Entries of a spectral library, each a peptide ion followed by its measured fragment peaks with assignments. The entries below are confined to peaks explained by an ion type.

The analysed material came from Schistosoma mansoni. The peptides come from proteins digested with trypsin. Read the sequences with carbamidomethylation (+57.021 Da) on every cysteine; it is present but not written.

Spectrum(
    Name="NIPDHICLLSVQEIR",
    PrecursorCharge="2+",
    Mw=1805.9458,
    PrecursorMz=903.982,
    peak_mz=[175.119, 183.113, 200.139, 201.123, 213.087, 228.133, 288.202, 315.167, 350.144, 463.230, 731.408, 844.493, 957.573, 1117.606, 1230.703, 1367.741, 1579.826],
    h=[38, 13, 31, 13, 12, 15, 18, 10, 37, 13, 31, 17, 17, 100, 48, 28, 41],
    label=["y1", "int LS-H2O", "a2", "int LS", "int PD", "b2", "y2", "int SVQ", "int PDH", "int IPDH", "y6", "y7", "y8", "y9", "y10", "y11", "y13"]
)
Confidence: 99%

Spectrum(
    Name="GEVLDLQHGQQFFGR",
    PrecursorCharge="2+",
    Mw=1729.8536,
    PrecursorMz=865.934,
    peak_mz=[175.119, 187.071, 201.124, 229.117, 258.144, 286.139, 328.187, 379.207, 782.399, 839.415, 959.457, 976.475, 1087.509, 1104.537, 1217.623, 1332.648, 1445.727],
    h=[31, 33, 13, 15, 12, 38, 18, 12, 11, 82, 12, 100, 28, 42, 42, 44, 12],
    label=["y1", "b2", "int EV-CO", "int EV", "a3", "b3", "int VLD", "y3", "y6", "y7", "y8-NH3", "y8", "y9-NH3", "y9", "y10", "y11", "y12"]
)
Confidence: 99%

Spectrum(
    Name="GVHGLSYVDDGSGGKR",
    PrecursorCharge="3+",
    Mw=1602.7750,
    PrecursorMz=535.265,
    peak_mz=[129.102, 136.076, 175.119, 195.088, 276.145, 294.155, 308.172, 351.177, 417.256, 436.266, 464.262, 504.288, 533.284, 544.285, 551.293, 561.310, 658.325, 676.336, 686.363, 696.346, 714.353, 773.352, 791.362, 890.432],
    h=[27, 49, 44, 14, 21, 15, 11, 20, 46, 10, 16, 37, 25, 9, 24, 100, 9, 63, 30, 35, 33, 18, 96, 18],
    label=["a2", "imm Y", "y1", "int HG", "b3-H2O", "b3", "int HGL", "b4", "y4", "a5", "b5", "y5", "b6-H2O", "y6-NH3", "b6", "y6", "y7-H2O", "y7", "a7", "b7-H2O", "b7", "y8-H2O", "y8", "y9"]
)
Confidence: 99%

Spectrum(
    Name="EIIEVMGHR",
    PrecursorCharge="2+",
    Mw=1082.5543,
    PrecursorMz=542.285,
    peak_mz=[84.045, 86.097, 102.055, 110.071, 175.119, 215.139, 225.123, 243.133, 369.199, 500.238, 599.307, 710.340, 728.348, 841.434],
    h=[12, 100, 9, 35, 24, 20, 5, 12, 5, 8, 8, 3, 11, 6],
    label=["imm E-H2O", "imm L/I", "a1", "imm H", "y1", "a2", "b2-H2O", "b2", "y3", "y4", "y5", "y6-H2O", "y6", "y7"]
)
Confidence: 99%